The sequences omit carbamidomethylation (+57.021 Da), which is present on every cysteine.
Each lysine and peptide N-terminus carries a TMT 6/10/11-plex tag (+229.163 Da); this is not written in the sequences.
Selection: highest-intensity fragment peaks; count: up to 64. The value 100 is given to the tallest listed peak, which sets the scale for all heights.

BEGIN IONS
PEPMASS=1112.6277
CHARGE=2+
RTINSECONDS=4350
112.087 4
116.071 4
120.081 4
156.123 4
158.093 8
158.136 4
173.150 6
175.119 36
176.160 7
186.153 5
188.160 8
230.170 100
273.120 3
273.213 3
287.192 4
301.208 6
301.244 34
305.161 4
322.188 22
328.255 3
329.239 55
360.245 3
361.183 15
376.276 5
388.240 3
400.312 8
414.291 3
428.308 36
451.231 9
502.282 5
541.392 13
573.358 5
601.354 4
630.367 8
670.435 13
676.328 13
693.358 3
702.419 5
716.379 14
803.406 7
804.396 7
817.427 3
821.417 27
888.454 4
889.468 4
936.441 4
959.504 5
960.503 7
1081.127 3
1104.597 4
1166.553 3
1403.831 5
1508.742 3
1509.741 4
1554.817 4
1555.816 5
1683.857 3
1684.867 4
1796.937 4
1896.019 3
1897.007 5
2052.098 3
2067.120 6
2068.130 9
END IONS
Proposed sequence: VVIEFNKDQLEEFR (0.99)
Elemental formula: C96[13C]8H164N22[15N]2O29 | Error: +4.6 ppm | Bonds covered: 10 of 13 | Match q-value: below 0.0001 | From protein: Myosin light chain 6B (Myl6b, Q8CI43) | Position in protein: 56-69 | Species: Mus musculus
Fragment matches: 112.087 -> immonium R-NH3; 120.081 -> immonium F; 158.093 -> y1-NH3; 175.119 -> y1; 230.170 -> whole tag; 301.244 -> a1; 305.161 -> y2-NH3; 322.188 -> y2; 329.239 -> b1; 400.312 -> a2; 428.308 -> b2; 451.231 -> y3; 541.392 -> b3; 670.435 -> b4; 676.328 -> y5-NH3; 693.358 -> y5; 702.419 -> b8 2+; 803.406 -> y6-H2O; 804.396 -> y6-NH3; 821.417 -> y6; 936.441 -> y7; 1403.831 -> b8; 1554.817 -> y10; 1555.816 -> y10 isotope; 1683.857 -> y11; 1684.867 -> y11 isotope; 1796.937 -> y12; 1896.019 -> y13; 1897.007 -> y13 isotope
Probably mixed in: GTGGVDTAAVGAVFDISNADR (2+), giving 361.183 -> y3; 388.240 -> b2; 502.282 -> b4; 601.354 -> b5; 716.379 -> b6; 817.427 -> b7; 959.504 -> b9

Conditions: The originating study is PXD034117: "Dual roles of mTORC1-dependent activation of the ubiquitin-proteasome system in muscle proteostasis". The sample was prepared from Mus musculus. Sample details: material: skeletal muscle. The digest was prepared with trypsin. Mass spectrometer: Q Exactive HF.